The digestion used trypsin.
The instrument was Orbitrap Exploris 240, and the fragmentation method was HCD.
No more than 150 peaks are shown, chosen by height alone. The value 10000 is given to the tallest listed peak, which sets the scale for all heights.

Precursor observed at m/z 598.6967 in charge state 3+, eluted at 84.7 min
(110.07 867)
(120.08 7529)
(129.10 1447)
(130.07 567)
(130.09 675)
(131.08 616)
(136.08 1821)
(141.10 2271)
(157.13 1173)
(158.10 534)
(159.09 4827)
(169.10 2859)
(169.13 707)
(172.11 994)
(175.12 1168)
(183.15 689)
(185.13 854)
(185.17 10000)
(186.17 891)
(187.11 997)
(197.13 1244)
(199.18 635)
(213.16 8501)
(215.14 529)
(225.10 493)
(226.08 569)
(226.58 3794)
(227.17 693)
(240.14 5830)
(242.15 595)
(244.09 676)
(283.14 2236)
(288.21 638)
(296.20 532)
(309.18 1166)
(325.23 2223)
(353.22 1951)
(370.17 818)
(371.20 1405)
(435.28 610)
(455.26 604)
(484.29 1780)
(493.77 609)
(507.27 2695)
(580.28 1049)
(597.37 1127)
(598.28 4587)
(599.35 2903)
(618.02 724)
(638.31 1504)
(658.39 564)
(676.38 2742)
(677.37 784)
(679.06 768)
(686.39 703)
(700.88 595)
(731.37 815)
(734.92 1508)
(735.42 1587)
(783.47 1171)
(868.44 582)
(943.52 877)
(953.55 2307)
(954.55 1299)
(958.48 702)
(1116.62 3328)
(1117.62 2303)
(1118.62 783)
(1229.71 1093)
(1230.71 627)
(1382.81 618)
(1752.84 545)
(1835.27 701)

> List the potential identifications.
1. LVIPAAIYGLWILSHK (0.99)

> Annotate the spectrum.
185.17 -> a2+, 213.16 -> b2+, 240.14 -> internal-PAA, 159.09 -> immonium W, 1116.62 -> y9+, 953.55 -> y8+, 1117.62 -> y9+ isotope, 353.22 -> internal-IPAA, 136.08 -> immonium Y, 484.29 -> y4+, 735.42 -> y13++ isotope, 734.92 -> y13++, 129.10 -> y1-H2O+, 371.20 -> y3+, 954.55 -> y8+ isotope, 783.47 -> y6+, 1229.71 -> y10+, 186.17 -> a2+ isotope, 110.07 -> immonium H, 1118.62 -> y9+ 2nd isotope, 686.39 -> y12++, 130.09 -> y1-NH3+, 1230.71 -> y10+ isotope